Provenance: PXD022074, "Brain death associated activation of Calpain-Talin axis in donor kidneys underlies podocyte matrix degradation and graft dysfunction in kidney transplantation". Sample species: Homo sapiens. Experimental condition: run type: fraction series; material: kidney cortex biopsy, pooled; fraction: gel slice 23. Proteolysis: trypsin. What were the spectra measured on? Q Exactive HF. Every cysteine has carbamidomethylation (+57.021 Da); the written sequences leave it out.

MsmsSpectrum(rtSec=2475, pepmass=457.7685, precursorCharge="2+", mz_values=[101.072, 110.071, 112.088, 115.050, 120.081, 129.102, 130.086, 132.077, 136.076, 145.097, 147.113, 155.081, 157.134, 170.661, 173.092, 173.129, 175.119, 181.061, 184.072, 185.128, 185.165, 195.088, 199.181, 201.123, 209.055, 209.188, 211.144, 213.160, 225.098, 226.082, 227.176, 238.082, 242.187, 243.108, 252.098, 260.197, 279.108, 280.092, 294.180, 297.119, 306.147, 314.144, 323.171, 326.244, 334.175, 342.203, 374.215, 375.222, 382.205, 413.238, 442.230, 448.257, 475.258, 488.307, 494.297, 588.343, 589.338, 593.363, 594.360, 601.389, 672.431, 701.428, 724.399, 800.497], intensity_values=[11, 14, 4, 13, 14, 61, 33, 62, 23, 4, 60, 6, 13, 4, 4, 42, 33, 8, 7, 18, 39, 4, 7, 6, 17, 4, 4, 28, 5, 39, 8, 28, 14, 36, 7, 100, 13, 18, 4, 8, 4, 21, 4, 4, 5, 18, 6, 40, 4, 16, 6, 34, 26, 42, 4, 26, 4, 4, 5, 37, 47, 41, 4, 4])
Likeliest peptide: NQAILDLK (prob. 99%)
Mods: none
Chemical formula: C40H71N11O13
Bonds covered: 7 of 7
Protein match: Pterin-4-alpha-carbinolamine dehydratase 2 (PCBD2, Q9H0N5)
Protein's organism: Homo sapiens
Observed mass: 913.522 Da
Stretches of unproven order: none
Identified fragments: 101.072 imm Q | 129.102 y1-H2O | 130.086 y1-NH3 | 147.113 y1 | 225.098 b2-H2O | 226.082 b2-NH3 | 242.187 y2-H2O | 243.108 b2 | 260.197 y2 | 297.119 b3-NH3 | 314.144 b3 | 342.203 int ILD | 375.222 y3 | 413.238 int AILD | 488.307 y4 | 601.389 y5 | 672.431 y6 | 800.497 y7